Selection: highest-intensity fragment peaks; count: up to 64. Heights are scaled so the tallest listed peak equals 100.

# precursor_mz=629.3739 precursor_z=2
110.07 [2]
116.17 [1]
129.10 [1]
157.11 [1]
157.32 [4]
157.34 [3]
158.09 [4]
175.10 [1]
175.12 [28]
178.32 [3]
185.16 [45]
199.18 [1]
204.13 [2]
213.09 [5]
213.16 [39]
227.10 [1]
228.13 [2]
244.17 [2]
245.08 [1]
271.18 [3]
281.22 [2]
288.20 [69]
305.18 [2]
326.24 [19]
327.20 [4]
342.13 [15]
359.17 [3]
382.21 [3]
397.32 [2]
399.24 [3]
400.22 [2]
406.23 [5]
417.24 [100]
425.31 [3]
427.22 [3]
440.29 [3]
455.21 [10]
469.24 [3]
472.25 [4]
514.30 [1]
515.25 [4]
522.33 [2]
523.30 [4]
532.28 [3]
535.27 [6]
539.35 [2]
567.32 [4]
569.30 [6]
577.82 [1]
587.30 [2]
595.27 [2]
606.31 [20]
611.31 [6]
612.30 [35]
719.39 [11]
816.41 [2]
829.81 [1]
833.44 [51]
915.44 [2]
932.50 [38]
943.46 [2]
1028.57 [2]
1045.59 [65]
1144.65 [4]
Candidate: LVLVNLAETTGK
Assignment confidence: 99%
Not ruled out: -
Mass error: -0.6 ppm
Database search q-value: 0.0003
Order not fixed by the main ion series: G11-K12
Labelled peaks:
y1-H2O 129.10
a2 185.16
y2 204.13
b2 213.16
int(NL) 228.13
y3 305.18
b3 326.24
int(LVN) 327.20
a4 397.32
y4 406.23
b4 425.31
int(LVNL) 440.29
b5-NH3 522.33
y10 2+ 523.30
y5 535.27
b5 539.35
y6 606.31
y7 719.39
y8-NH3 816.41
y8 833.44
y9 932.50
y10-NH3 1028.57
y10 1045.59
y11 1144.65

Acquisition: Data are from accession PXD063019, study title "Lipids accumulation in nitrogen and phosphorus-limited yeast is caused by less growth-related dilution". Species in the dataset: Yarrowia lipolytica and Rhodotorula toruloides. The sample: strain: IFO0880; material: cells; method: label-free data-dependent acquisition, Orbitrap Fusion Lumos. Proteolytic enzyme: trypsin. MS2 fragmentation method: HCD.